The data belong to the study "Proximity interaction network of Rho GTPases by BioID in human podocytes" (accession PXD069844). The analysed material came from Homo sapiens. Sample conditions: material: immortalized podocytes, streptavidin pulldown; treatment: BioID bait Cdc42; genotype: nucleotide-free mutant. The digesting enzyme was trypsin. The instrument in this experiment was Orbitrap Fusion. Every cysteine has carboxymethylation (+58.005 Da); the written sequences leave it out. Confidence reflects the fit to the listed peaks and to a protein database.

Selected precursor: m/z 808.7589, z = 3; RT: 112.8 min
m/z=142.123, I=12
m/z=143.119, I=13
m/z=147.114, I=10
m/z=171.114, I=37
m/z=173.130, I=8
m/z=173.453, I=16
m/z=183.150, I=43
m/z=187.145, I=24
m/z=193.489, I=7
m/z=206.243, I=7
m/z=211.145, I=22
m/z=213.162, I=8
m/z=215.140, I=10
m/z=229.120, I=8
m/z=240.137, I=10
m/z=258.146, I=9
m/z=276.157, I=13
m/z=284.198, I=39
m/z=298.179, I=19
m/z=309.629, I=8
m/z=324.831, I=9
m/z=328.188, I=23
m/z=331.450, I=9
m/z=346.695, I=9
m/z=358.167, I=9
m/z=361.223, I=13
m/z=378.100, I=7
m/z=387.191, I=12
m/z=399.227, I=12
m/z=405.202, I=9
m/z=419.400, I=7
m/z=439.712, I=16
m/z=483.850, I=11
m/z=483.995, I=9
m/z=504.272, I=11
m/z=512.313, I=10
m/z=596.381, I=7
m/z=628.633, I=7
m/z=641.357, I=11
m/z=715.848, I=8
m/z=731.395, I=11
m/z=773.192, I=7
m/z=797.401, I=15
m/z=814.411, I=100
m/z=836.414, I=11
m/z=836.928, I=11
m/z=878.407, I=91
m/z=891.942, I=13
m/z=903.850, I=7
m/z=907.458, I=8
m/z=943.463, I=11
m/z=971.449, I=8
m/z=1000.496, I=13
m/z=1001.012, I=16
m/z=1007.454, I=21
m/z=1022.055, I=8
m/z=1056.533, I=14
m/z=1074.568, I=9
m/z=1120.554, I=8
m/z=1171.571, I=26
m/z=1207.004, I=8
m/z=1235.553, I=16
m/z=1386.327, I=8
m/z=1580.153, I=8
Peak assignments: y1 (147.114); y2 (276.157); y3 (405.202); y4 (504.272); y6 (731.395); y9 (1074.568); y15++ (836.414); y18++ (1000.496); b2 (215.140); b5 (512.313); y2-H2O (258.146); y3-H2O (387.191); y16-NH3++ (891.942); a2 (187.145); a3 (284.198); PLS internal (298.179); TPLS internal (399.227)
Top candidate: ITPLSLQTQGSSHETLNIVEEK (90%)
Chemical formula: C104H174N28O38
Share of listed intensity explained: 24%
Cleavages seen: 10 of 21
Species: Homo sapiens
Observed mass: 2423.255 Da
Order not shown by the fragments: I1-T2, P3-L4, L6-Q7, T8-H13, E14-L16, N17-I18